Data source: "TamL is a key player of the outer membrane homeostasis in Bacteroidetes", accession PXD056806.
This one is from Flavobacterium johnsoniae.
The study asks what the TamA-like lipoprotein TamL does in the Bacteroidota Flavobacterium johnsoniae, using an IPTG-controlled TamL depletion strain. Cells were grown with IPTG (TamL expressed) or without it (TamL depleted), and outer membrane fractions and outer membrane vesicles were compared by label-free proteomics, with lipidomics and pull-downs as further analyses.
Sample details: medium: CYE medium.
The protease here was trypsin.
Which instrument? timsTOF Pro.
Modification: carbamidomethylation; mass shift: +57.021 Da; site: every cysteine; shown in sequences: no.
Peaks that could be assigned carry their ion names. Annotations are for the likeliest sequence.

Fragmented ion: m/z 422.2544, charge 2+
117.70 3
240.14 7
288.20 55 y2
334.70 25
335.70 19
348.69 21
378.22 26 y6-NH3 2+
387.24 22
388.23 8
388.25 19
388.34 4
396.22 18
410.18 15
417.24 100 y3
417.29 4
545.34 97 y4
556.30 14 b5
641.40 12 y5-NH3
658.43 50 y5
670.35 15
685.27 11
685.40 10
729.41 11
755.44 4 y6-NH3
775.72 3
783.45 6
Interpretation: ANLKEIR
Confidence in the match: high
PTMs: none | From protein: ATP synthase gamma chain (atpG, A5FL19) | Position in protein: 2-8 | Measured neutral mass: 842.494 Da